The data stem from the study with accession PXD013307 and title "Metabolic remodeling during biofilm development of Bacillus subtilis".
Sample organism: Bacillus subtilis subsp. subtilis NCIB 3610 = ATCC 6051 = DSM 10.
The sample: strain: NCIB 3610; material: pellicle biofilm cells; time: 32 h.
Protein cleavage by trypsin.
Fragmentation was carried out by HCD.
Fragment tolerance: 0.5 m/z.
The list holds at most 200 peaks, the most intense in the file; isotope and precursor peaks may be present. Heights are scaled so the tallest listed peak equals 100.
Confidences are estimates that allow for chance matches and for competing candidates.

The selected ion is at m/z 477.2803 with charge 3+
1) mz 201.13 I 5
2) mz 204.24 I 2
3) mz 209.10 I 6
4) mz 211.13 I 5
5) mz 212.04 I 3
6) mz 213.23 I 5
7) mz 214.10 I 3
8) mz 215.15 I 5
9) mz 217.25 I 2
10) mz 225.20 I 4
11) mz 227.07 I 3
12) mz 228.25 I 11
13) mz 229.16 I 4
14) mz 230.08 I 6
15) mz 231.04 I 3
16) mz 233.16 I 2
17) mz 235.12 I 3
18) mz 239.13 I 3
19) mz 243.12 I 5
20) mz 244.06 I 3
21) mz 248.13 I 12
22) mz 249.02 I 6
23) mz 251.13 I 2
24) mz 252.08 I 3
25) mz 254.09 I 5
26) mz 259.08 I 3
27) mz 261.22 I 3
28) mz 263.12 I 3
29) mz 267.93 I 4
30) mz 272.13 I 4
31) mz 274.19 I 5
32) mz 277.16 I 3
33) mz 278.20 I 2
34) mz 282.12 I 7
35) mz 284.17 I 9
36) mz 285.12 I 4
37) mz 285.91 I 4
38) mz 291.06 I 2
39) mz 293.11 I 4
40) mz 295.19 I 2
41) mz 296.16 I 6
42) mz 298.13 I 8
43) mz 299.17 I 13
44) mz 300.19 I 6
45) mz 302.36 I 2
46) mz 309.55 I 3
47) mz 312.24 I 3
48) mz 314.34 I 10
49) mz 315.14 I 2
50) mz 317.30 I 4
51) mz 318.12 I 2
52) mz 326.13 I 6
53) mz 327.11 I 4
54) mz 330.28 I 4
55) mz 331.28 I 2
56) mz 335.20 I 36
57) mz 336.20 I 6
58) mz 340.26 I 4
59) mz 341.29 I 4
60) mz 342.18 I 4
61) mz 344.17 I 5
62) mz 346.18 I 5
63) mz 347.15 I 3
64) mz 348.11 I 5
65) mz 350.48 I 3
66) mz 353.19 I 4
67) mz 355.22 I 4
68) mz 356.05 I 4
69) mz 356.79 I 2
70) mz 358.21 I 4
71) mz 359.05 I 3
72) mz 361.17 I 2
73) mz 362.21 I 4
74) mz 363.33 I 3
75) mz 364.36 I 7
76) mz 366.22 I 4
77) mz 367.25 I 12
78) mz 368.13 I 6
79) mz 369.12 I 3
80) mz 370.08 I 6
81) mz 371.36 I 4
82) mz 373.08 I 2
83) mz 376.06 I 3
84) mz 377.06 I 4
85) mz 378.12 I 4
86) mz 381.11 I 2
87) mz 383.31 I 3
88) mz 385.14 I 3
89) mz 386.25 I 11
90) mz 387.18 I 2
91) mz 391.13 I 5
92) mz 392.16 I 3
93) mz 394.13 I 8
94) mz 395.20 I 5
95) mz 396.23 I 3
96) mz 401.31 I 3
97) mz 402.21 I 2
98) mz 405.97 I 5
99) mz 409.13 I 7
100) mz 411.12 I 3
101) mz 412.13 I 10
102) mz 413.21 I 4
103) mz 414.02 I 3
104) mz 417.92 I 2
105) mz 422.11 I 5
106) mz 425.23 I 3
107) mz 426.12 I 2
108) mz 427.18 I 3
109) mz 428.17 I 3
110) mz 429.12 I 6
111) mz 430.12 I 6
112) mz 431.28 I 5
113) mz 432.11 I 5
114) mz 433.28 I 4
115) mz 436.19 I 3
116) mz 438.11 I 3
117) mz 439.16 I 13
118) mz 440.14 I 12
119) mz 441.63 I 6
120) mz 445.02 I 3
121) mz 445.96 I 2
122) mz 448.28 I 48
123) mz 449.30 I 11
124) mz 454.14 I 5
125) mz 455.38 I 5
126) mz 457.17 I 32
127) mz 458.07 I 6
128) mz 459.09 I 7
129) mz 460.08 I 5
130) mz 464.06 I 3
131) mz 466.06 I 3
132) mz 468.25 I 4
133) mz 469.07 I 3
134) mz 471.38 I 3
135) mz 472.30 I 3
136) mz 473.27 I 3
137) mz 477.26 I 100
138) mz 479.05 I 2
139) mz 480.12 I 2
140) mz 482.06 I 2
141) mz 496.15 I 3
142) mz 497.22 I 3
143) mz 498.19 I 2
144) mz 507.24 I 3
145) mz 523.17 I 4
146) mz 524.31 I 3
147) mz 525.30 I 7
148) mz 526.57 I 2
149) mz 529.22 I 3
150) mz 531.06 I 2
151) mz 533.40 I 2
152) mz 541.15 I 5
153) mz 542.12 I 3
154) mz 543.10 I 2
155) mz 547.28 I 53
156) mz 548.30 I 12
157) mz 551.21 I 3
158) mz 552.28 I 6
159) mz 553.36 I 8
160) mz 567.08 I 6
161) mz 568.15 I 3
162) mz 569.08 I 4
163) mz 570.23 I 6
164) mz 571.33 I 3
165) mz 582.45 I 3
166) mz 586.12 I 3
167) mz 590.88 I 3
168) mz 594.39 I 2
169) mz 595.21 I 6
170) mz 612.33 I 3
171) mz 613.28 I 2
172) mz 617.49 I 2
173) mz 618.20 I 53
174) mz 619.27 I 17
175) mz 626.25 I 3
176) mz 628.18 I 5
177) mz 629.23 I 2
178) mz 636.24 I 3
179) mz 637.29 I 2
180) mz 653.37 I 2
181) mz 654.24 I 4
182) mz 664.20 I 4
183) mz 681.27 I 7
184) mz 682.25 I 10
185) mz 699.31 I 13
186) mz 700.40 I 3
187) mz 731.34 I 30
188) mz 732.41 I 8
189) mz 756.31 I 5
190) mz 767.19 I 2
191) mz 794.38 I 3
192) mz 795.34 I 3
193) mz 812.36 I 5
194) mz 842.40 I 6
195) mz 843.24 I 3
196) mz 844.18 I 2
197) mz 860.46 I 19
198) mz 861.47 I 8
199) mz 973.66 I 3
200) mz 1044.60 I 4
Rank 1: SALNALELAVLSTK - high
Molecular formula: C63H112N16O21
Error: +0.2 ppm
From protein: Replication-associated recombination protein A (rarA, O34528)
Location: 194-207
Measured neutral mass: 1428.819 Da
Order not shown by the fragments: S1-L3, T13-K14
Peak annotations:
248.13	y2 +TK
335.20	y3 +S
448.28	y4 +L
547.28	y5 +V
618.20	y6 +A
731.34	y7 +L
860.46	y8 +E
1044.60	y10 +AL
272.13	b3 +SAL
386.25	b4 +N
457.17	b5 +A
570.23	b6 +L
699.31	b7 +E
812.36	b8 +L
230.08	y2-H2O
254.09	b3-H2O
439.16	b5-H2O
552.28	b6-H2O
681.27	b7-H2O
387.18	b4 M+1
449.30	y4 M+1
458.07	b5 M+1
571.33	b6 M+1
619.27	y6 M+1
700.40	b7 M+1
732.41	y7 M+1
861.47	y8 M+1